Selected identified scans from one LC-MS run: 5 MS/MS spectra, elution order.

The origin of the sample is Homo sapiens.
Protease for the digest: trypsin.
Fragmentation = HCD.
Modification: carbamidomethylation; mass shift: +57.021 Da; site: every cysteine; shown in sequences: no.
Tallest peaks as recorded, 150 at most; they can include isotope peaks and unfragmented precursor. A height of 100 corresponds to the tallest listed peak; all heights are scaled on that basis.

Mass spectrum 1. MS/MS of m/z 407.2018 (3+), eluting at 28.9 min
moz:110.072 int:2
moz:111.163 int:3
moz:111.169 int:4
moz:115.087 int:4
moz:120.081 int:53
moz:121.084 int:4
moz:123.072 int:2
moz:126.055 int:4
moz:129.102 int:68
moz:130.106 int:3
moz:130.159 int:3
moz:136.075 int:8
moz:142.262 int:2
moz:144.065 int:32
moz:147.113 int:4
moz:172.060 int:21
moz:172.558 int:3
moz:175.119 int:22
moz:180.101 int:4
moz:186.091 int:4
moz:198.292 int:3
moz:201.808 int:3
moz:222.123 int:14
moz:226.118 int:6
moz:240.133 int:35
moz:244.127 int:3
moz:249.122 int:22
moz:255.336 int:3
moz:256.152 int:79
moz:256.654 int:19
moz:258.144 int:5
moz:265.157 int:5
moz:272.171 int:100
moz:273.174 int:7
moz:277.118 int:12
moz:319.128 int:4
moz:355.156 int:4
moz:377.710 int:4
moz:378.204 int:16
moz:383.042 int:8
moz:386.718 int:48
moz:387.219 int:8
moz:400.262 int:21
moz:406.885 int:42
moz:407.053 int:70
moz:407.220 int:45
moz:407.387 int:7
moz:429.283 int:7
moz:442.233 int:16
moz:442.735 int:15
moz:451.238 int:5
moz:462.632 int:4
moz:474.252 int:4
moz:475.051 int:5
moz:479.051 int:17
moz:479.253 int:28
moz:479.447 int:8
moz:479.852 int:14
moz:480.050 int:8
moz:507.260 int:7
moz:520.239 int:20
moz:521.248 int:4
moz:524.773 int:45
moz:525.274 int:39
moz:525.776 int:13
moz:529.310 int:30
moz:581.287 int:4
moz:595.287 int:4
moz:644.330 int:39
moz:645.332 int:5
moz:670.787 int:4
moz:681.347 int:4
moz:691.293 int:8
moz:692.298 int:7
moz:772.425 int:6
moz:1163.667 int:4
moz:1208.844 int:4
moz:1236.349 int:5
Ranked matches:
- [Acetyl]-EFEKDEKPR - 0.99
Mods: acetylation on the N-terminus
Annotated peaks: 175.119 y1; 272.171 y2; 400.262 y3; 529.310 y4; 265.157 y4++; 644.330 y5; 772.425 y6; 386.718 y6++; 451.238 y7++; 524.773 y8++; 172.060 b1; 319.128 b2; 691.293 b5; 256.152 y4-H2O++; 377.710 y6-H2O++; 378.204 y6-NH3++; 442.233 y7-H2O++; 144.065 a1; 240.133 internal-EK-H2O; 244.127 internal-KD; 249.122 internal-FE-CO; 258.144 internal-EK; 277.118 internal-FE; 520.239 internal-FEKD; 120.081 F immonium; 121.084 F immonium isotope; 256.654 y4-H2O++ isotope; 273.174 y2 isotope; 387.219 y6++ isotope; 442.735 y7-H2O++ isotope; 525.274 y8++ isotope; 525.776 y8++ 2nd isotope; 645.332 y5 isotope; 692.298 b5 isotope

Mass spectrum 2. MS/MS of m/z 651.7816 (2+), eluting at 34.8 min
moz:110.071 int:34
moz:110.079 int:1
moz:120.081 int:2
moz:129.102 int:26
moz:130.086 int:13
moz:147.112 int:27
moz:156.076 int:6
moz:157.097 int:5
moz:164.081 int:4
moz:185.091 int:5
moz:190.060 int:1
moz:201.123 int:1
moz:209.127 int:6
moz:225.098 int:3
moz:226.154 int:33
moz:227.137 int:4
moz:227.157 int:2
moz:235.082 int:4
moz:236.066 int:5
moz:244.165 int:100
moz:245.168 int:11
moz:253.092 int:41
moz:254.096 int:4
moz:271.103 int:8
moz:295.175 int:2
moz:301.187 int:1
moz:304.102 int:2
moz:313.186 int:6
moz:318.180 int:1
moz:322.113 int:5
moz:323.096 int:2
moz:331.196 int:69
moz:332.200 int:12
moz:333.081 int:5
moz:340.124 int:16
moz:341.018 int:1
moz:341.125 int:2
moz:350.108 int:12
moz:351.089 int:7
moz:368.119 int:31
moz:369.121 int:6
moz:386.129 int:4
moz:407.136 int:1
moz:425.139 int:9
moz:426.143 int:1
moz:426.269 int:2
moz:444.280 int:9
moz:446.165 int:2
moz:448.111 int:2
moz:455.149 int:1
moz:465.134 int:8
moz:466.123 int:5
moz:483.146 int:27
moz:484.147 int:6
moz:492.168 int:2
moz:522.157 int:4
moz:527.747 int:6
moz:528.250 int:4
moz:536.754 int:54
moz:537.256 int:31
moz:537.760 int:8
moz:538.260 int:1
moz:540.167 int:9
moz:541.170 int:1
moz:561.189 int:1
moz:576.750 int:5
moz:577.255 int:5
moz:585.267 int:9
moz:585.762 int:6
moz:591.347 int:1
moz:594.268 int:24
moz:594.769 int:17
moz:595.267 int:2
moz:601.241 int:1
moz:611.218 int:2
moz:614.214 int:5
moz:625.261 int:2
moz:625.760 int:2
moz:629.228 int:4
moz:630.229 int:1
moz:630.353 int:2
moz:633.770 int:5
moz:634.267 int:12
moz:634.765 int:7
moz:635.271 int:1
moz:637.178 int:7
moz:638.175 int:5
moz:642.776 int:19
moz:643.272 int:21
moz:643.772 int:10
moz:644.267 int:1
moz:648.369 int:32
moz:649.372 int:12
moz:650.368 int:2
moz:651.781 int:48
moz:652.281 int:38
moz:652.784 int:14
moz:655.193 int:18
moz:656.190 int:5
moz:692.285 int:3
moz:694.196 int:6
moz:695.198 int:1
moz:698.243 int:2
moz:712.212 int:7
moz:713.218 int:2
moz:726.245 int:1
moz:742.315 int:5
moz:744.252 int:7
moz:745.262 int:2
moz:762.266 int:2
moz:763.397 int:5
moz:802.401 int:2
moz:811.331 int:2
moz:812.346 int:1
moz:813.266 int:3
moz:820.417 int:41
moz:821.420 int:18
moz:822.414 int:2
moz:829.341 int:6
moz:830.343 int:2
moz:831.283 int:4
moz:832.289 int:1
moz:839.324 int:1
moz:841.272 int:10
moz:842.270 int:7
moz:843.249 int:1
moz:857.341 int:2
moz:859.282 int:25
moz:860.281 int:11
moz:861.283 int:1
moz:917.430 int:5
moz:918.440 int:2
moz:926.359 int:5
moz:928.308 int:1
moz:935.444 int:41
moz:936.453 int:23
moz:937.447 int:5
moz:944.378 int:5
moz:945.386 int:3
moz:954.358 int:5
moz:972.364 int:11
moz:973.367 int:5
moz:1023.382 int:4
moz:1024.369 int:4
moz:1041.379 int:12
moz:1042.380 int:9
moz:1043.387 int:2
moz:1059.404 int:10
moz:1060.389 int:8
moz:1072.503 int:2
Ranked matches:
- N[Deamidated]DHDGDGFISPK - 0.99
Mods: deamidation on N1
Annotated peaks: 147.112 y1; 244.165 y2; 331.196 y3; 444.280 y4; 591.347 y5; 648.369 y6; 763.397 y7; 820.417 y8; 935.444 y9; 1072.503 y10; 536.754 y10++; 594.268 y11++; 368.119 b3; 483.146 b4; 540.167 b5; 655.193 b6; 712.212 b7; 859.282 b8; 972.364 b9; 1059.404 b10; 129.102 y1-H2O; 130.086 y1-NH3; 226.154 y2-H2O; 227.137 y2-NH3; 313.186 y3-H2O; 426.269 y4-H2O; 630.353 y6-H2O; 802.401 y8-H2O; 917.430 y9-H2O; 527.747 y10-H2O++; 585.267 y11-H2O++; 350.108 b3-H2O; 351.089 b3-NH3; 465.134 b4-H2O; 466.123 b4-NH3; 522.157 b5-H2O; 637.178 b6-H2O; 841.272 b8-H2O; 954.358 b9-H2O; 1041.379 b10-H2O; 340.124 a3; 455.149 a4; 831.283 a8; 642.776 p-H2O++; 643.272 p-NH3++; 651.781 p++; 157.097 internal-SP-CO; 185.091 internal-SP; 201.123 internal-IS; 225.098 internal-DH-CO; 253.092 internal-DH; 318.180 internal-GFI; 425.139 internal-DHDG; 110.071 H immonium; 120.081 F immonium; 227.157 y2-H2O isotope; 245.168 y2 isotope; 254.096 internal-DH isotope; 332.200 y3 isotope; 341.125 a3 isotope; 369.121 b3 isotope; 426.143 internal-DHDG isotope; 484.147 b4 isotope; 528.250 y10-H2O++ isotope; 537.256 y10++ isotope; 537.760 y10++ 2nd isotope; 538.260 y10++ 3rd isotope; 541.170 b5 isotope; 594.769 y11++ isotope; 595.267 y11++ 2nd isotope; 638.175 b6-H2O isotope; 643.772 p-NH3++ isotope; 649.372 y6 isotope; 652.281 p++ isotope; 652.784 p++ 2nd isotope; 656.190 b6 isotope; 713.218 b7 isotope; 821.420 y8 isotope; 832.289 a8 isotope; 842.270 b8-H2O isotope; 860.281 b8 isotope; 861.283 b8 2nd isotope; 918.440 y9-H2O isotope; 936.453 y9 isotope; 973.367 b9 isotope; 1042.380 b10-H2O isotope; 1043.387 b10-H2O 2nd isotope

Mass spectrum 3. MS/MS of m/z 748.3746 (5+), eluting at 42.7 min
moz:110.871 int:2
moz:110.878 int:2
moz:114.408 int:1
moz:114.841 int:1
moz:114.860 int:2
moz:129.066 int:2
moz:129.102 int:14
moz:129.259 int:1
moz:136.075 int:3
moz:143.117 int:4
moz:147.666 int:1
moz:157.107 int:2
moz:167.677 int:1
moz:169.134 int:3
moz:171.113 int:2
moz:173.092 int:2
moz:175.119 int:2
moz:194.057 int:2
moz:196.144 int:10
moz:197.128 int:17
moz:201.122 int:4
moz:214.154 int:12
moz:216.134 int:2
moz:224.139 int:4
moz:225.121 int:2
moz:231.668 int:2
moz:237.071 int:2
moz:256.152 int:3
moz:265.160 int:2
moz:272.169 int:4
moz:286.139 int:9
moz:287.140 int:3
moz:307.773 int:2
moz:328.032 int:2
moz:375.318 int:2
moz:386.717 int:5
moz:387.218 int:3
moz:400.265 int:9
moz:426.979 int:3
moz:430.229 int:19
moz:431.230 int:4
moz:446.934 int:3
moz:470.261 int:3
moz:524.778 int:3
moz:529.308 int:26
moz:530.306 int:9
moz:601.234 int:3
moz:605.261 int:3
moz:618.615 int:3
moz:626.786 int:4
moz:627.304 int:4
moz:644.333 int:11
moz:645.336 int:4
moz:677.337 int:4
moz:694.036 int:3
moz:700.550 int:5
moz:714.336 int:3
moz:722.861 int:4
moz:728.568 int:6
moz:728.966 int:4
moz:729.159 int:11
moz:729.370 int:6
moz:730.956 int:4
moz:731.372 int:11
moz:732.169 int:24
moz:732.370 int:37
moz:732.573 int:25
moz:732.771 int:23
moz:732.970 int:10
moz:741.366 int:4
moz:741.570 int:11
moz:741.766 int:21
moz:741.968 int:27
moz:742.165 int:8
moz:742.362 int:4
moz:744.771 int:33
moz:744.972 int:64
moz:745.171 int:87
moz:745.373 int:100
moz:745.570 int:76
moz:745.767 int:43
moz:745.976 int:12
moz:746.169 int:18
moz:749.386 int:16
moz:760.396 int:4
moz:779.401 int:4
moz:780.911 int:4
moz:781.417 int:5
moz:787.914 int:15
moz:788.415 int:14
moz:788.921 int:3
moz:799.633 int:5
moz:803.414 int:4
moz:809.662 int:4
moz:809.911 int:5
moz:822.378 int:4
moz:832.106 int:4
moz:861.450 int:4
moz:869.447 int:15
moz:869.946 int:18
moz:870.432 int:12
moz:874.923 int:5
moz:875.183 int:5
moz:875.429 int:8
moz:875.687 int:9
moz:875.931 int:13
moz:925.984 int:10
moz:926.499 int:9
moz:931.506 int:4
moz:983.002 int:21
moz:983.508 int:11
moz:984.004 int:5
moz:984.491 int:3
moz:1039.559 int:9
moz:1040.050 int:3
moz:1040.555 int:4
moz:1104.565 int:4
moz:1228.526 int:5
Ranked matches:
- QIDM[Oxidation]DNDRQLSKAEINLYLQREFEKDEKPR - 0.90
Mods: oxidation on M4
Annotated peaks: 175.119 y1; 272.169 y2; 400.265 y3; 529.308 y4; 265.160 y4++; 644.333 y5; 386.717 y6++; 524.778 y8++; 731.372 y11++; 787.914 y12++; 869.447 y13++; 925.984 y14++; 983.002 y15++; 1039.559 y16++; 157.107 y1-H2O; 256.152 y4-H2O++; 627.304 y5-NH3; 722.861 y11-NH3++; 779.401 y12-NH3++; 224.139 b2-H2O; 225.121 b2-NH3; 601.234 b5-H2O; 1228.526 b10-NH3; 822.378 b14-NH3++; 214.154 a2; 744.771 p-H2O^5; 744.972 p-NH3^5; 470.261 internal-EINL; 136.075 Y immonium; 387.218 y6++ isotope; 645.336 y5 isotope; 745.171 p-NH3^5 isotope; 745.373 p-NH3^5 2nd isotope; 745.570 p-NH3^5 3rd isotope; 788.415 y12++ isotope; 788.921 y12++ 2nd isotope; 869.946 y13++ isotope; 983.508 y15++ isotope; 984.004 y15++ 2nd isotope

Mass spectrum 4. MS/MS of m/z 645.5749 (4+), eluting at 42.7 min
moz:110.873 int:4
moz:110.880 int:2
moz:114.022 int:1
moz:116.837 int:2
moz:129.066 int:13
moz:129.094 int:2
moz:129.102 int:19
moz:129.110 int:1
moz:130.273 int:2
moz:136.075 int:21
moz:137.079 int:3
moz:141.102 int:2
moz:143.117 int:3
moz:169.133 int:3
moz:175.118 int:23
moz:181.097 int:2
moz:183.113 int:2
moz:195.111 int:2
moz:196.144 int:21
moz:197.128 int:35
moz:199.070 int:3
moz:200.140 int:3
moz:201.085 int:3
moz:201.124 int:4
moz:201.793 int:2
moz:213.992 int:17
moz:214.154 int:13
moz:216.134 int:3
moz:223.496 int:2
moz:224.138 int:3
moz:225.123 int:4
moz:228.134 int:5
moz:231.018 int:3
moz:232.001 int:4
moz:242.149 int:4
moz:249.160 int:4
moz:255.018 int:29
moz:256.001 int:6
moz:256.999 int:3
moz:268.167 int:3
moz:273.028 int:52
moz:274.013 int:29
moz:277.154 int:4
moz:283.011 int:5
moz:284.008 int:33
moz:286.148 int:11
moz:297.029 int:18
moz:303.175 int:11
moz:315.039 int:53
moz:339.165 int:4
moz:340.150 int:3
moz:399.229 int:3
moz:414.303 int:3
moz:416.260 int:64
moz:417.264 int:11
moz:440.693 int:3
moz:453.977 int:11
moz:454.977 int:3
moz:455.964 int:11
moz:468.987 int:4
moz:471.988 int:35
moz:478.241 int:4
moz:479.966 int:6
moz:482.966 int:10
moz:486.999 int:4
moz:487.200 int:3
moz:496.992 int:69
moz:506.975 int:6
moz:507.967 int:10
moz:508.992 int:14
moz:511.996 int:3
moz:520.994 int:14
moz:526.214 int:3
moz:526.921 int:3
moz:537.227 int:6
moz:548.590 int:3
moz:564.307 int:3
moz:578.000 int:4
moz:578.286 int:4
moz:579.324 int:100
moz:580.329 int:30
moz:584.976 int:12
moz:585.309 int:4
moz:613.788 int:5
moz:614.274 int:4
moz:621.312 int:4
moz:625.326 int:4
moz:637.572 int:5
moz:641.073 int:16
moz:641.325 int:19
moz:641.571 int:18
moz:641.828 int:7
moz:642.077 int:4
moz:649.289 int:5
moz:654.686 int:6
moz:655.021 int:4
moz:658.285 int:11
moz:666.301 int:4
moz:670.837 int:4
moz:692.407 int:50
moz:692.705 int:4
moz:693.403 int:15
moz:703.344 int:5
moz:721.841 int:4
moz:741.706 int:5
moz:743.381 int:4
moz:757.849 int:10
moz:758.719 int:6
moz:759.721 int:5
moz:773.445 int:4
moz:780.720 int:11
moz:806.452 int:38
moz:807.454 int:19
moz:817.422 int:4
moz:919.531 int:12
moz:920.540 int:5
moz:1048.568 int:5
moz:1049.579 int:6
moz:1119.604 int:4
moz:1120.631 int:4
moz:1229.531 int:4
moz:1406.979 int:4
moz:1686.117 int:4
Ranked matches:
- QIDM[Oxidation]DNDRQLSKAEINLYLQR - 0.99
Mods: oxidation on M4
Annotated peaks: 175.118 y1; 303.175 y2; 416.260 y3; 579.324 y4; 692.407 y5; 806.452 y6; 919.531 y7; 1048.568 y8; 1119.604 y9; 578.000 y14+++; 692.705 y17+++; 741.706 y18+++; 242.149 b2; 286.148 y2-NH3; 399.229 y3-NH3; 224.138 b2-H2O; 225.123 b2-NH3; 339.165 b3-H2O; 340.150 b3-NH3; 614.274 b10-H2O++; 658.285 b11-NH3++; 721.841 b12-H2O++; 757.849 b13-NH3++; 214.154 a2; 641.073 p-H2O++++; 641.325 p-NH3++++; 136.075 Y immonium; 137.079 Y immonium isotope; 417.264 y3 isotope; 580.329 y4 isotope; 641.571 p-NH3++++ isotope; 641.828 p-NH3++++ 2nd isotope; 642.077 p-NH3++++ 3rd isotope; 807.454 y6 isotope; 920.540 y7 isotope; 1049.579 y8 isotope

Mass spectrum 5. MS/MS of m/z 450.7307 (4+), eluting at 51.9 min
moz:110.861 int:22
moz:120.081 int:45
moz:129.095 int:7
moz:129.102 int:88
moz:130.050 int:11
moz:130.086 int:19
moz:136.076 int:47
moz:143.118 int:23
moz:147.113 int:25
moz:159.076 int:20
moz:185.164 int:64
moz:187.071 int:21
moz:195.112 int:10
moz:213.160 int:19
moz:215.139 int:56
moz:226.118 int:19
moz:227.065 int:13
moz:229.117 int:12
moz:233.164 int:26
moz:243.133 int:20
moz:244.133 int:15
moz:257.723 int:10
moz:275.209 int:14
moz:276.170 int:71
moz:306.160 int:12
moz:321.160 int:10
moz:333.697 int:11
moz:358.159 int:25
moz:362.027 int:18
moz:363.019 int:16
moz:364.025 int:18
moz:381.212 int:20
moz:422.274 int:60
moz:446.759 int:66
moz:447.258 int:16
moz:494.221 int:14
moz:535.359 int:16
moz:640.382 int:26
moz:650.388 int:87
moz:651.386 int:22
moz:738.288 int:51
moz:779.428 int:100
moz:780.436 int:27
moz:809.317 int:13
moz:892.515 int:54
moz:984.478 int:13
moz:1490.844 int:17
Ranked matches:
- DKSYQ[Deamidated]DAVLEDIFKK - 0.99
Mods: deamidation on Q5
Annotated peaks: 147.113 y1; 275.209 y2; 422.274 y3; 535.359 y4; 650.388 y5; 779.428 y6; 892.515 y7; 446.759 y7++; 494.221 b4; 738.288 b6; 809.317 b7; 129.102 y1-H2O; 130.086 y1-NH3; 381.212 y6-H2O++; 226.118 b2-H2O; 159.076 internal-DA-CO; 185.164 internal-VL-CO; 187.071 internal-DA; 213.160 internal-VL; 215.139 internal-LE-CO; 229.117 internal-DI; 243.133 internal-LE; 276.170 internal-FK; 358.159 internal-LED; 120.081 F immonium; 136.076 Y immonium; 447.258 y7++ isotope; 651.386 y5 isotope; 780.436 y6 isotope